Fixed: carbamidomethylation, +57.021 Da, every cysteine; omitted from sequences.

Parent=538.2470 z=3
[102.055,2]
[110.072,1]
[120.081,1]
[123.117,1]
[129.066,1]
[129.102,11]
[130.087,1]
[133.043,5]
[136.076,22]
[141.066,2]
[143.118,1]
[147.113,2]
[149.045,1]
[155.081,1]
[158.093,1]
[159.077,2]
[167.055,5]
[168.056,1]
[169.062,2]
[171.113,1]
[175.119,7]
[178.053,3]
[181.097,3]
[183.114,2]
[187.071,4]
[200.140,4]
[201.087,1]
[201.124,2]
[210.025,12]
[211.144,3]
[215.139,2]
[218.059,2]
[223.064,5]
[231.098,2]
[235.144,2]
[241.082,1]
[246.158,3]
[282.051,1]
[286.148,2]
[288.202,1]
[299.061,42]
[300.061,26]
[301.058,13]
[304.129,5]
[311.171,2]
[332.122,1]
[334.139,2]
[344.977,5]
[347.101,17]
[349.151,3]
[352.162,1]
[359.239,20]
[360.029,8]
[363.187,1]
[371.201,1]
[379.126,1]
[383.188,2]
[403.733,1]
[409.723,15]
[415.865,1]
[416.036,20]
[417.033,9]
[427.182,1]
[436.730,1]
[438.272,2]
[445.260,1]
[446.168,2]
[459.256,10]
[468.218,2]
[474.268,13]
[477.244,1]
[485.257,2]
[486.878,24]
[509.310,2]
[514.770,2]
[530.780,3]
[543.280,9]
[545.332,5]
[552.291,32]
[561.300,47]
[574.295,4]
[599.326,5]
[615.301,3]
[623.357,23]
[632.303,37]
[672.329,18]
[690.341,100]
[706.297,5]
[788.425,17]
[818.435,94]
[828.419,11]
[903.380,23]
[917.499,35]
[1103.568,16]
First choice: EGYCGEVKESDLAR - near certain
Molecular formula: C66H105N19O26S
Cleavages seen: 11 of 13
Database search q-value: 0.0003
Organism: Chlamydomonas reinhardtii
Observed mass: 1611.719 Da
Order not shown by the fragments: E1-G2, G5-E6
Explained peaks: 175.12: y1, 246.16: y2, 359.24: y3, 474.27: y4, 561.30: y5, 690.34: y6, 818.44: y7, 409.72: y7^2, 917.50: y8, 459.26: y8^2, 1103.57: y10, 552.29: y10^2, 632.30: y11^2, 187.07: b2, 158.09: y1-NH3, 543.28: y5-H2O, 672.33: y6-H2O, 514.77: y9-H2O^2, 169.06: b2-H2O, 332.12: b3-H2O, 102.06: a1, 159.08: a2, 218.06: internal CG, 347.10: internal CGE, 446.17: internal CGEV, 133.04: immonium C(cam), 136.08: immonium Y

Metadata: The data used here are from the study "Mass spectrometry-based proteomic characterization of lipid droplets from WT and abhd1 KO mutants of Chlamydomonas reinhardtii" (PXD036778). Organism(s): Chlamydomonas reinhardtii. Experimental condition: material: isolated lipid droplets; treatment: nitrogen starvation; genotype: wild type. Proteolysis: trypsin. MS instrument: Q Exactive HF.